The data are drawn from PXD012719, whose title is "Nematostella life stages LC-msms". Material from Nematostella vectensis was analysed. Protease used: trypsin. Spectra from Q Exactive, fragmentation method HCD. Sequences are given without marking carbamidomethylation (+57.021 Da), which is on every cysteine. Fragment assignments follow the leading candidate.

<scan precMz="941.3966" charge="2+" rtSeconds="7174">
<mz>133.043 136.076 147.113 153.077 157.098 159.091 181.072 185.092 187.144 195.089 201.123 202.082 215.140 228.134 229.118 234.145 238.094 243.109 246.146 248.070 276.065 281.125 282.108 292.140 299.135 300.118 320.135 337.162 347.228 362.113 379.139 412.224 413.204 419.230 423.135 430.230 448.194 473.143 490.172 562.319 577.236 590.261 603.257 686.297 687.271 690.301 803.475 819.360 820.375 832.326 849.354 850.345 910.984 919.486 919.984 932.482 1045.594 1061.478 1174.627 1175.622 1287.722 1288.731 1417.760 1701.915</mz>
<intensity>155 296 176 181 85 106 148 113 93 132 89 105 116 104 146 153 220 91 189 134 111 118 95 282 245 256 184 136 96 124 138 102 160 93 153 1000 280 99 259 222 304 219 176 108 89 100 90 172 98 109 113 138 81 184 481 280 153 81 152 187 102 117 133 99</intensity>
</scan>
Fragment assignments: y2 +NL = 246.15 | y4 +PS = 430.23 | y5 +C = 590.26 | b2 +CS = 248.07 | b3 +N = 362.11 | b4 +Q = 490.17 | b5 +L = 603.26 | y2-H2O = 228.13 | y2-NH3 = 229.12 | y4-H2O = 412.22 | y4-NH3 = 413.20 | b4-NH3 = 473.14 | b6-H2O = 686.30 | b6-NH3 = 687.27 | b7-H2O = 849.35 | b7-NH3 = 850.35 | a1 = 133.04 | internal PSN-H2O = 281.13 | internal PSN = 299.14 | internal FDC = 423.14 | Imm-Y = 136.08
What it could be:
  CSNQLTYYFDCPSNL (prob. 0.99)
Theoretical neutral mass: 1880.7709 Da; Precursor error: +4.1 ppm; Backbone bonds with an ion: 7 of 14; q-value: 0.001; Specificity: one end was not made by the enzyme; Order not fixed by the main ion series: C1-S2, T6-D10, P12-S13, N14-L15